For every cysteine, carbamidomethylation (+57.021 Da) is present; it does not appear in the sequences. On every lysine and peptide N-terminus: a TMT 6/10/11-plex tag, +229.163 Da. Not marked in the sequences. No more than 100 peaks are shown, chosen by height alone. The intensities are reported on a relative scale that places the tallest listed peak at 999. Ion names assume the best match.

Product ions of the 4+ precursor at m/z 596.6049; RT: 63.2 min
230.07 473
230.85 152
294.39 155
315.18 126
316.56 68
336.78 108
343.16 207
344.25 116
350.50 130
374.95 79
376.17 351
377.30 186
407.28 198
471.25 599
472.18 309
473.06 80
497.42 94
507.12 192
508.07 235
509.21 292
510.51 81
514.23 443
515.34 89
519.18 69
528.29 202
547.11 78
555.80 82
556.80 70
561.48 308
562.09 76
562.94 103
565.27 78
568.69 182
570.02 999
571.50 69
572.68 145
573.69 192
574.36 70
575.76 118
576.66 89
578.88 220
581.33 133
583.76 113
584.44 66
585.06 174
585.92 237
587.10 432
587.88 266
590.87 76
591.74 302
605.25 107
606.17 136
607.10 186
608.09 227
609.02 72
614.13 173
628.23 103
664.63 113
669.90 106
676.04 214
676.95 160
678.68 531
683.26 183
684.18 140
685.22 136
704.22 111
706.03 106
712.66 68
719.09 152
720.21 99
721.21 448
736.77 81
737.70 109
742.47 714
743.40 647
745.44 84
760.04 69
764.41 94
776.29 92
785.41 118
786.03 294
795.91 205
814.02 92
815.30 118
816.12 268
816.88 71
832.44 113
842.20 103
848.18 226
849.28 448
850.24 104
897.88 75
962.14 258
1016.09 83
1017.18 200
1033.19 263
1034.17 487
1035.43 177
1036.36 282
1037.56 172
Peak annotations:
b8++: 678.68
y10++: 721.21
y2-H2O or y6++: 514.23
b1: 587.10
y1: 376.17
y11++: 786.03
y7++ or b6++: 578.88
b10++: 795.91
b5++: 528.29
b3++: 407.28
b1++: 294.39
y12+++: 562.09
Rank 1: KLIELTAEYACTRK
Posterior probability: 99%
Mods: only the fixed ones
Elemental formula: C98[13C]12H186N23[15N]3O29S
Intensity explained: 18%
Bond coverage: 8 of 13
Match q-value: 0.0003
Organism: Mus musculus
Neutral mass: 2382.390 Da

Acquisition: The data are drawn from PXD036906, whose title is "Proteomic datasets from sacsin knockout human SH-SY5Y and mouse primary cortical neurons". Sampled organism(s): Mus musculus. The protease here was trypsin. Fragmentation technique: CID. Fragment masses are of low resolution, good to about 0.5 m/z.